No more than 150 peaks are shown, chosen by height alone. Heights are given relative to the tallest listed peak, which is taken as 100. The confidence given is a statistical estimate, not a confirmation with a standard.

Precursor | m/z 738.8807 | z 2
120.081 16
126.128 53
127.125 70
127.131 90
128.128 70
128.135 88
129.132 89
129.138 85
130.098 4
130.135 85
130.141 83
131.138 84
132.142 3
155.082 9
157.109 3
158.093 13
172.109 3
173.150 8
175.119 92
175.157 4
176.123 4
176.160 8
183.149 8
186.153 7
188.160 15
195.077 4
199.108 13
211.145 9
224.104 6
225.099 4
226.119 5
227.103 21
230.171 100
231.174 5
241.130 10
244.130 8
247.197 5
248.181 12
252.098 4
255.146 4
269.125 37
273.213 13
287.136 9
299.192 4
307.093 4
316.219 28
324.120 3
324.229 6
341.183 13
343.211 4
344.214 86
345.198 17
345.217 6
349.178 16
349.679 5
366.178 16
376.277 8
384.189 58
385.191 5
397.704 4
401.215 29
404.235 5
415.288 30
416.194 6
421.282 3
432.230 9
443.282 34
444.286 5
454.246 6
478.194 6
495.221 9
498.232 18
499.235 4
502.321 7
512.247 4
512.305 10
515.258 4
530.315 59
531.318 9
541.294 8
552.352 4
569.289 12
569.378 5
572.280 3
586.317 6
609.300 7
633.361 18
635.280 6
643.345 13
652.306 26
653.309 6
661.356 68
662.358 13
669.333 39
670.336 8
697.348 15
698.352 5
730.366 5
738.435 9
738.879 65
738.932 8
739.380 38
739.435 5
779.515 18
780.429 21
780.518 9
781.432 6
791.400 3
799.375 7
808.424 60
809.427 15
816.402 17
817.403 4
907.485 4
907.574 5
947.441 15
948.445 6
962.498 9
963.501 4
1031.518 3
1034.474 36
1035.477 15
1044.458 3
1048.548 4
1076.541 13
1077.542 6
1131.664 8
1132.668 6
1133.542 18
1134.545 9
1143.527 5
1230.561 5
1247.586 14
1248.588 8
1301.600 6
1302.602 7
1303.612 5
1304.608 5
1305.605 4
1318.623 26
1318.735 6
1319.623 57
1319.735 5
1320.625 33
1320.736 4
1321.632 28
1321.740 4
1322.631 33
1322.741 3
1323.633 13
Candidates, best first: {"[TMT6plex]-NVSMFPGNPER": "firm"}
Calculated mass: 1475.7394 Da | Precursor error: +5.0 ppm | Explained intensity: 76% | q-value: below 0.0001 | From protein: Solute carrier family 12 member 5 (Slc12a5, Q91V14) | Observed mass: 1475.747 Da | Residues whose order the peaks leave open: P9-E10
Explained peaks:
* 175.119 = y1 +R
* 401.215 = y3 +PE
* 515.258 = y4 +N
* 572.280 = y5 +G
* 669.333 = y6 +P
* 816.402 = y7 +F
* 947.441 = y8 +M
* 1034.474 = y9 +S
* 1133.542 = y10 +V
* 344.214 = b1 +[TMT6plex]-N
* 443.282 = b2 +V
* 530.315 = b3 +S
* 661.356 = b4 +M
* 808.424 = b5 +F
* 962.498 = b7 +PG
* 1076.541 = b8 +N
* 157.109 = y1-H2O
* 158.093 = y1-NH3
* 287.136 = y2-NH3
* 384.189 = y3-NH3
* 498.232 = y4-NH3
* 652.306 = y6-NH3
* 799.375 = y7-NH3
* 512.305 = b3-H2O
* 643.345 = b4-H2O
* 791.400 = b5-NH3
* 316.219 = a1
* 415.288 = a2
* 502.321 = a3
* 633.361 = a4
* 780.429 = a5
* 1048.548 = a8
* 730.366 = p-NH3^2+
* 738.879 = p^2+
* 155.082 = internal-PG
* 199.108 = internal-PE-CO
* 227.103 = internal-PE
* 269.125 = internal-PGN
* 366.178 = internal-PGNP
* 416.194 = internal-FPGN
* 495.221 = internal-PGNPE
* 120.081 = F immonium
* 230.171 = cleaved tag
* 126.128 = reporter ion
* 127.125 = reporter ion
* 127.131 = reporter ion
* 128.128 = reporter ion
* 128.135 = reporter ion
* 129.132 = reporter ion
* 129.138 = reporter ion
* 130.135 = reporter ion
* 130.141 = reporter ion
* 131.138 = reporter ion
* 132.142 = reporter ion isotope
* 176.123 = y1 isotope
* 231.174 = cleaved tag isotope
* 345.217 = b1 isotope
* 385.191 = y3-NH3 isotope
* 444.286 = b2 isotope
* 499.235 = y4-NH3 isotope
* 531.318 = b3 isotope
* 653.309 = y6-NH3 isotope
* 662.358 = b4 isotope
* 670.336 = y6 isotope
* 739.380 = p^2+ isotope
* 781.432 = a5 isotope
* 809.427 = b5 isotope
* 817.403 = y7 isotope
* 948.445 = y8 isotope
* 963.501 = b7 isotope
* 1035.477 = y9 isotope
* 1077.542 = b8 isotope
* 1134.545 = y10 isotope

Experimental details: Organism: Mus musculus. The sample: material: spinal cord, Triton X-100 insoluble fraction; extract: 0.5% Triton X-100 insoluble fraction. Proteolysis: trypsin. MS/MS acquired on Orbitrap Fusion Lumos.